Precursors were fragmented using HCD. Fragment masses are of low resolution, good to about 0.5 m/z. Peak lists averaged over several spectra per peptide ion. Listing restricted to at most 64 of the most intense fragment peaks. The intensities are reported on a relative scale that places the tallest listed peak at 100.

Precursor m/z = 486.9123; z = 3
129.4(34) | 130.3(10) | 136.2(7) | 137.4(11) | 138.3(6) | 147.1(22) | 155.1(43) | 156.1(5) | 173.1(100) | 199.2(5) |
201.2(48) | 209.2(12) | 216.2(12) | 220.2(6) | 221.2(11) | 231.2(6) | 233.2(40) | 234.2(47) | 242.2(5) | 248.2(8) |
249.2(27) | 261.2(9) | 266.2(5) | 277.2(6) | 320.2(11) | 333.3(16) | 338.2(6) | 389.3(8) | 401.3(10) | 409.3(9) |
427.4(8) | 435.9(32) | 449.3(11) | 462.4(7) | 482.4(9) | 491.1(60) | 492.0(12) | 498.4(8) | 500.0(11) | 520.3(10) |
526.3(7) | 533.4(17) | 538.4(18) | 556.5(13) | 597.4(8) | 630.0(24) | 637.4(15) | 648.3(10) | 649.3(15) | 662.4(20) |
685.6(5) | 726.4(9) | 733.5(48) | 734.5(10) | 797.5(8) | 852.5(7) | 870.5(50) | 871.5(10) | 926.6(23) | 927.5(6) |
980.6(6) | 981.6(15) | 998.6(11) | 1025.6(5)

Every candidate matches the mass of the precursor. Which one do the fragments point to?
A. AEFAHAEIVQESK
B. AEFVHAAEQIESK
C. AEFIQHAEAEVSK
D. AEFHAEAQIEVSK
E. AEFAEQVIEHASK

AEFIQHAEAEVSK, labeled C. Compare the matched b and y ions: 7 for A, 8 for B, 18 for C, 9 for D and 7 for E.

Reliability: 0.99
Labelled peaks: y1 147.1, y2 234.2, y3 333.3, y4 462.4, y5 533.4, y6 662.4, y7 733.5, y8 870.5, y8(2+) 435.9, y9 998.6, y9(2+) 500.0, y10(2+) 556.5, y11(2+) 630.0, b2 201.2, b6 726.4, b7 797.5, b8 926.6, y2-H2O 216.2, y8-H2O 852.5, y9-NH3 981.6, y12-H2O(2+) 685.6, a2 173.1, a3 320.2, y7+i 734.5, y8+i 871.5, b8+i 927.5